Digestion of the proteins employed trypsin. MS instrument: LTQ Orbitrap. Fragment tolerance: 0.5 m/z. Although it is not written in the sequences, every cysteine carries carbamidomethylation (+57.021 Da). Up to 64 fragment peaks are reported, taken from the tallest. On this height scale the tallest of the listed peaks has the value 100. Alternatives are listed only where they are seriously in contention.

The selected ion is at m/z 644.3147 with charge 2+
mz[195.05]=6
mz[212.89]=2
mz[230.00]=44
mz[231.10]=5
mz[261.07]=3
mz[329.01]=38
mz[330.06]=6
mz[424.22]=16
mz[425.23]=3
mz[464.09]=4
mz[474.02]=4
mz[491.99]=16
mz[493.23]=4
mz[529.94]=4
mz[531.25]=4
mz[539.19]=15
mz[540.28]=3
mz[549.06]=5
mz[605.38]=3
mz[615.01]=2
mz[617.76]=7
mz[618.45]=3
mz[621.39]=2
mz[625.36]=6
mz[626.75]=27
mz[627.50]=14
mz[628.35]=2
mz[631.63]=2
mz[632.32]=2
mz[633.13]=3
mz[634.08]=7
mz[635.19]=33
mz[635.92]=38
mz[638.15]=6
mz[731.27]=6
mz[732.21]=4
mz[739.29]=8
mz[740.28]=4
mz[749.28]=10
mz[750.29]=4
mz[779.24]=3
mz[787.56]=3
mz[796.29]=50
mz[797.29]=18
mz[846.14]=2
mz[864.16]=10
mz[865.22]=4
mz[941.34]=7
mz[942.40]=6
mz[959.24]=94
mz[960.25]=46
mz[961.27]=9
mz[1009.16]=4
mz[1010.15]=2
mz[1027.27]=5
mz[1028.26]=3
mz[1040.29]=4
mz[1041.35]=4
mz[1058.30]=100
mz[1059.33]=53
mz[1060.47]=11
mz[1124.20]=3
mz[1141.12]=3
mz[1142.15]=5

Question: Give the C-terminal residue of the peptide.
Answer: K, lysine.

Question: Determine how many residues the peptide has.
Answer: Peptide length = 11 residues.

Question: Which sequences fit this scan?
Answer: TQVYGTVDYNK
ID confidence: 99%

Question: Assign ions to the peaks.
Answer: {"212.89": "b2-NH3", "230.00": "b2", "261.07": "y2", "329.01": "b3", "424.22": "y3", "425.23": "y3 13C", "464.09": "a4", "474.02": "b4-H2O", "491.99": "b4", "531.25": "b5-H2O", "539.19": "y4", "540.28": "y4 13C", "549.06": "b5", "632.32": "b6-H2O", "633.13": "b6-NH3", "635.19": "precursor-H2O^2", "638.15": "y5", "731.27": "b7-H2O", "739.29": "y6", "740.28": "y6 13C", "749.28": "b7", "750.29": "b7 13C", "779.24": "y7-NH3", "796.29": "y7", "797.29": "y7 13C", "864.16": "b8", "865.22": "b8 13C", "941.34": "y8-H2O", "959.24": "y8", "960.25": "y8 13C", "1027.27": "b9", "1028.26": "b9 13C", "1041.35": "y9-NH3", "1058.30": "y9", "1059.33": "y9 13C"}

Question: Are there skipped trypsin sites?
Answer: Missed cleavages: none.